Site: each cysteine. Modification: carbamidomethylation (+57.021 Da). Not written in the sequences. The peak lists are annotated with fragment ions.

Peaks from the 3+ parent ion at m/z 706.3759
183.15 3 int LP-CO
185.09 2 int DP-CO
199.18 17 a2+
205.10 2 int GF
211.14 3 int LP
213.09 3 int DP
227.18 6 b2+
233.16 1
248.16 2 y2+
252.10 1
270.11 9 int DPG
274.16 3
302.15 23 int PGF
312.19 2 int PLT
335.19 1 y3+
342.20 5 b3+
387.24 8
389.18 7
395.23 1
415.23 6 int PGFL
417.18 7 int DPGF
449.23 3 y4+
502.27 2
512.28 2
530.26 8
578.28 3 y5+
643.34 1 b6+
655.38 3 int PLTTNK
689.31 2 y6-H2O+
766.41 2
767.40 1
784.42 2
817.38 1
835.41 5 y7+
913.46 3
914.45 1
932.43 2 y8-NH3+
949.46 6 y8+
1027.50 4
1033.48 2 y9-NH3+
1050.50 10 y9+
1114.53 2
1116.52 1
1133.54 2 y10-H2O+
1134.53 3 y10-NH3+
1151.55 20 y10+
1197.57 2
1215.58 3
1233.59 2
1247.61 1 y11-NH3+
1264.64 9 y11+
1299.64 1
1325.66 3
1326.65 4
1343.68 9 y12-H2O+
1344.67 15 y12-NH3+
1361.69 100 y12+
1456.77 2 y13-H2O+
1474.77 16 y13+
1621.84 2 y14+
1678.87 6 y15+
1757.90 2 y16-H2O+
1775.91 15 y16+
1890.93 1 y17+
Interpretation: ILDPGFLPLTTNKEENSTK [99%]
Modifications: none; Molecular formula: C94H153N23O32; Theoretical neutral mass: 2116.1052 Da; Mass error: +0.3 ppm; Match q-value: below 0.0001; Protein match: Uncharacterized protein (g.6044, A0A1B6GKF2); Protein positions: 107-125; Observed mass: 2116.106 Da; Order not shown by the fragments: K13-E14, T18-K19

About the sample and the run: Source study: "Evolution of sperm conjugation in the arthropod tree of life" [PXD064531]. Sample conditions: organism: Cuerna striata; material: spermatostyles (pooled from several males); extract: SDS-PAGE gel slice, in-gel tryptic digest; fraction: gel slice 4. The protease here was trypsin. MS used: Orbitrap Fusion Lumos.